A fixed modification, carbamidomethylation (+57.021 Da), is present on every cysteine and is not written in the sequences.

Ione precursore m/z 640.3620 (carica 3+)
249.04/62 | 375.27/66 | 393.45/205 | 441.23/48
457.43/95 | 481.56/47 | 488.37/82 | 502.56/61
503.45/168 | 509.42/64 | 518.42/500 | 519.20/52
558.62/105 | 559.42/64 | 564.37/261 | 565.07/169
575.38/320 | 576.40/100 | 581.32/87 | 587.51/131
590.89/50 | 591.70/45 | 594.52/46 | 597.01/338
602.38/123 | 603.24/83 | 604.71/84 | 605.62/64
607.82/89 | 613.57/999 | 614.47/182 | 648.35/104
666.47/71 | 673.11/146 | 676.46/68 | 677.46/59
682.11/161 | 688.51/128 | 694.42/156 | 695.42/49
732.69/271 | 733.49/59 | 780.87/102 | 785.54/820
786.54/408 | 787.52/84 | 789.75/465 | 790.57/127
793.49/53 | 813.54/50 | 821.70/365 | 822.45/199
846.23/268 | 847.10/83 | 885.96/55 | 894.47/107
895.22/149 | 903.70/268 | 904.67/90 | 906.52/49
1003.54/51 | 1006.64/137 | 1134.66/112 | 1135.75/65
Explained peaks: 375.27 = y3 +TVR, 488.37 = y4 +I, 575.38 = y5 +S, 688.51 = y6 +L, 785.54 = y7 +P, 393.45 = y7²⁺, 457.43 = y8²⁺ +K, 565.07 = y10²⁺ +SQ, 613.57 = y11²⁺ +P, 682.11 = y12²⁺ +H, 732.69 = y13²⁺ +T, 789.75 = y14²⁺ +N, 846.23 = y15²⁺ +I, 903.70 = y16²⁺ +S(+27.99), 694.42 = b6, 1006.64 = b9 +PSQ, 1134.66 = b10 +K, 676.46 = b6-H2O, 666.47 = a6, 673.11 = b12²⁺ or y12-H2O²⁺, 576.40 = y5 M+1, 695.42 = b6 M+1, 786.54 = y7 M+1, 1135.75 = b10 M+1
Ranked matches:
- LS(+27.99)INTHPSQKPLSITVR [high]
PTMs: formylation on S2; Formula: C84H143N25O26; Mass error: +0.3 ppm; Share of listed intensity explained: 55%; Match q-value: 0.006; Measured neutral mass: 1918.064 Da; Order not shown by the fragments: S8-Q9, T15-R17

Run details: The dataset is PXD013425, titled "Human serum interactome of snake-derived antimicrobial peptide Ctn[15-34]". Source organism: Homo sapiens. Proteolysis: trypsin. Fragmentation: CID; instrument: LTQ Orbitrap Velos. The fragment scans are low resolution (about ±0.5 m/z).